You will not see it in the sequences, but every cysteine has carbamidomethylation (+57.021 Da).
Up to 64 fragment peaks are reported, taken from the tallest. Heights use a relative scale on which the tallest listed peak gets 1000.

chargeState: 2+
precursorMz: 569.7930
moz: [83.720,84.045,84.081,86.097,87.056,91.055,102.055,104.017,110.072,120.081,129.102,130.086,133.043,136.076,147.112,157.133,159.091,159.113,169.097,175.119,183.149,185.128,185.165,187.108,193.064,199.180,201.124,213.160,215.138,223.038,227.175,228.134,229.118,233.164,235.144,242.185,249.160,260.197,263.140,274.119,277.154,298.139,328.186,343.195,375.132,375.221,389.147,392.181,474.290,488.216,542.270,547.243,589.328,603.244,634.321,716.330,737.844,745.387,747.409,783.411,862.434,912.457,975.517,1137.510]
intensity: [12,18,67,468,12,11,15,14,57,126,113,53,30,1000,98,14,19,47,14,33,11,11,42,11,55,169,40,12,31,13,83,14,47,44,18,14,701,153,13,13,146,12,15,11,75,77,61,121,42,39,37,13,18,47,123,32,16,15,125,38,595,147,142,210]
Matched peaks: y1 +K (147.11); y2 +L (260.20); y3 +D (375.22); y4 +V (474.29); y5 +C (634.32); y6 +L (747.41); y7 +D (862.43); y8 +L (975.52); b2 +YL (277.15); b3 +D (392.18); y1-H2O (129.10); y1-NH3 (130.09); y2-H2O (242.19); a2 (249.16); internal LD-CO (201.12); internal LD (229.12); internal LC (274.12); internal VDL (328.19); internal CVD (375.13); internal DLC (389.15); internal DLCV (488.22); Imm-K-NH3 (84.08); Imm-L/I (86.10); Imm-C(cam) (133.04); Imm-Y (136.08)
Assignment: YLDLCVDLK 99%
Formula: C51H83N11O16S | Calculated monoisotopic mass: 1137.5740 Da | Precursor neutral mass: 1137.571 Da | Residues whose order the peaks leave open: none

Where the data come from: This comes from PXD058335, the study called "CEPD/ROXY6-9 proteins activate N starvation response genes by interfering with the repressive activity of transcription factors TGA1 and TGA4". Material from Arabidopsis thaliana was analysed. Conditions of this sample: strain: Col-0; material: root; treatment: biotin 150 µM, 1 h; extract: streptavidin pull-down of biotinylated proteins. Proteolysis was carried out with trypsin. Acquisition instrument: Q Exactive HF. Fragment peaks have been charge-reduced to 1+ wherever their charge could be determined.